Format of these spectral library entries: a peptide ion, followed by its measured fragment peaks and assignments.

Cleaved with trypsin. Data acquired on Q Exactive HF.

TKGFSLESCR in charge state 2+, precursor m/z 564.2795
(120.081 54) = imm. F
(129.102 999)
(130.086 18)
(136.075 30)
(143.118 133)
(147.112 22)
(155.118 20)
(175.119 126) = y1
(185.128 16)
(186.123 18) = internal-KG
(195.113 18)
(212.139 56) = b2-18
(214.118 27)
(216.097 13)
(230.150 110) = b2
(269.160 22) = b3-18
(287.171 15) = b3
(288.203 44)
(319.110 55)
(337.862 17)
(339.124 19)
(361.187 20)
(365.159 78) = y3
(477.170 26)
(490.170 15)
(494.200 22) = y4
(498.180 28)
(506.693 29)
(513.755 25) = y9^2
(519.688 14)
(607.288 56) = y5
(672.404 21)
(694.318 166) = y6
(743.438 55)
(841.388 126) = y7
(842.518 30)
(843.505 18)
(880.400 24) = y8-18
(881.389 26) = y8-17
(898.407 872) = y8
Estimated confidence: secure, 99%